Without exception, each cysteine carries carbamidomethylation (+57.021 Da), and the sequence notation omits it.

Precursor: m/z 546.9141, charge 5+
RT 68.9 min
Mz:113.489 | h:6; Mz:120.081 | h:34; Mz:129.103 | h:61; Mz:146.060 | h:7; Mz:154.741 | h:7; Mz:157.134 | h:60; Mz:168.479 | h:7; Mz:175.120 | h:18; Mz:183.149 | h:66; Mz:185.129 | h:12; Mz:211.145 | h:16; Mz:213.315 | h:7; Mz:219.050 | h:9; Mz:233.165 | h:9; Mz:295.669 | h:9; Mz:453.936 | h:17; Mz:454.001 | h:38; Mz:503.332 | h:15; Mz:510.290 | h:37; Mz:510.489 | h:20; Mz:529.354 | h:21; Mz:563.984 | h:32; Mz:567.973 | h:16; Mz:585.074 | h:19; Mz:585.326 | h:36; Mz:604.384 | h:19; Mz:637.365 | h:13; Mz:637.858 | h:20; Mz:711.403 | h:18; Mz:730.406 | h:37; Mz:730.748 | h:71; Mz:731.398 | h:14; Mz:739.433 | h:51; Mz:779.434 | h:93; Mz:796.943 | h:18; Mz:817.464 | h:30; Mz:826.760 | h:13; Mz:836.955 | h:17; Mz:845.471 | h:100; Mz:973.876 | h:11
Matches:
  AIPLFGNSLKPDSLRFQLETSLKR - probable
Mods: none; Elemental formula: C124H204N34O35; Protein's organism: Homo sapiens; Neutral mass: 2729.534 Da; Residues the ladder does not order: A1-I2, P3-L4, N7-K10, S13-E19, S21-K23
Identified fragments:
120.081 → immonium F
157.134 → a(2)
175.120 → y(1)
183.149 → int(IP-CO)
185.129 → b(2)
211.145 → int(IP)
503.332 → y(4)
563.984 → y(14)(3+)
604.384 → y(5)
711.403 → y(18)(3+)
730.406 → y(19)(3+)
730.748 → y(19)(3+)+i
739.433 → y(12)(2+)
779.434 → y(20)(3+)
796.943 → y(13)(2+)
836.955 → y(14)-NH3(2+)
845.471 → y(14)(2+)

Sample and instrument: Species sampled: Homo sapiens. The proteins were cleaved with trypsin. Peptides were fragmented with HCD.